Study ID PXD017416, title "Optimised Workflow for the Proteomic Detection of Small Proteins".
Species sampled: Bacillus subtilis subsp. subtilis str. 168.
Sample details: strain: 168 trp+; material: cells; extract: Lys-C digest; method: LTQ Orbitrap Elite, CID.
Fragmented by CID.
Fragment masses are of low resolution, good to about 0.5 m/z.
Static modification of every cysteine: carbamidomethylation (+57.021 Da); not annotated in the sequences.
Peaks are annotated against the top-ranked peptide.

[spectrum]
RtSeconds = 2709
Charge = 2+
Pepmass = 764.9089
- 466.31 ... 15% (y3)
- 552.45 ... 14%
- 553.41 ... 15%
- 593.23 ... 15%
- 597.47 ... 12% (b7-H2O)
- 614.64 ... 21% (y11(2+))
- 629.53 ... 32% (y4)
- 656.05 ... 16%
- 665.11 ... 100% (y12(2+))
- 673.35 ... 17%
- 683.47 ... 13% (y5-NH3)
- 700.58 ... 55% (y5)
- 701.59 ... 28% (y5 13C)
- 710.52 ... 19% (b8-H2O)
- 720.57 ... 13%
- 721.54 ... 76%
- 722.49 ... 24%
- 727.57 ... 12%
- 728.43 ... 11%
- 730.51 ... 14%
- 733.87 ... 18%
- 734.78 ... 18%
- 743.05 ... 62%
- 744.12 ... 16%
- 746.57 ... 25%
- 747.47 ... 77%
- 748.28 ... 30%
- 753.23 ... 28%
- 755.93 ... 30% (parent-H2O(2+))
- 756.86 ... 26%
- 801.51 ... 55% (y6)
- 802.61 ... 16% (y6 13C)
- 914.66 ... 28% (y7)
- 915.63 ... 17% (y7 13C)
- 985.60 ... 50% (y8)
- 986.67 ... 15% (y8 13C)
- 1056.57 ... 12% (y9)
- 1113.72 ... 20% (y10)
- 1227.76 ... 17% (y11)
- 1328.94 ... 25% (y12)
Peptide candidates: {"TVTNGAALTAYYRK": "high, 99%"}
Modifications: none
Molecular formula: C68H109N19O21
Matched intensity: 52%
Protein match: Surfactin synthase subunit 1 (srfAA, P27206)
Protein positions: 677-690
Taxon: Bacillus subtilis
Neutral mass: 1527.803 Da